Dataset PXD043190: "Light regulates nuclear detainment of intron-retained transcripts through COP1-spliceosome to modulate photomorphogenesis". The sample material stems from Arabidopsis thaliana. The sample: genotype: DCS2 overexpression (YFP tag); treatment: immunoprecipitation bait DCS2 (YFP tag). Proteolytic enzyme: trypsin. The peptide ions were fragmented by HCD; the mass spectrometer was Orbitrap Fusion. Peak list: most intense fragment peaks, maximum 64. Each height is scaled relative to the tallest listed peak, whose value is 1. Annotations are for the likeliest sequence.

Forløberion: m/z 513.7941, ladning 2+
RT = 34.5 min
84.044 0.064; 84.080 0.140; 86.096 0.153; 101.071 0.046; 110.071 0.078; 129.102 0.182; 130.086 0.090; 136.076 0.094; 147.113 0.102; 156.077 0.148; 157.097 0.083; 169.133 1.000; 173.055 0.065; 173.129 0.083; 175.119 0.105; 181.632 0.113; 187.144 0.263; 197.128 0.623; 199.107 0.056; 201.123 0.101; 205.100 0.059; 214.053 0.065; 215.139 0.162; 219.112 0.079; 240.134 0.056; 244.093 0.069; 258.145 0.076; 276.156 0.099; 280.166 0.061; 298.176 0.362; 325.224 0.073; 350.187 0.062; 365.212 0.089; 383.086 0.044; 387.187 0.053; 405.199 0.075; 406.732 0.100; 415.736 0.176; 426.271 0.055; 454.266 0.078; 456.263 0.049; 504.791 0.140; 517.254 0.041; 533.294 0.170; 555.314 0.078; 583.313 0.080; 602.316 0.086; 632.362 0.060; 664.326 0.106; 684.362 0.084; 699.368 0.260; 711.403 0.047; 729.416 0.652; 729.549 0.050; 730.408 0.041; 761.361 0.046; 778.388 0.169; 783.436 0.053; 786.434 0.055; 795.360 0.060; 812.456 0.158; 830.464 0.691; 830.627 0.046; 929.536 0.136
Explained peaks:
147.113  y1 +K
276.156  y2 +E
405.199  y3 +E
533.294  y4 +K
632.362  y5 +V
729.416  y6 +P
365.212  y6²⁺
830.464  y7 +T
415.736  y7²⁺
929.536  y8 +V
197.128  b2 +PV
298.176  b3 +T
129.102  y1-H2O
130.086  y1-NH3
258.145  y2-H2O
387.187  y3-H2O
711.403  y6-H2O
812.456  y7-H2O
406.732  y7-H2O²⁺
456.263  y8-H2O²⁺
280.166  b3-H2O
169.133  a2
504.791  p-H2O²⁺
173.129  internal VT-CO
199.107  internal TP
201.123  internal VT
325.224  internal PVK
426.271  internal TPVK
454.266  internal PVKE
583.313  internal PVKEE
84.044  imm. E-H2O
84.080  imm. K-NH3
Leading candidate: PVTPVKEEK
Confidence: almost certain
Chemical formula: C46H79N11O15 | Error: -2.0 ppm | Cleavages seen: 8 of 8 | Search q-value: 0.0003 | Precursor neutral mass: 1025.574 Da | Residues whose order the peaks leave open: none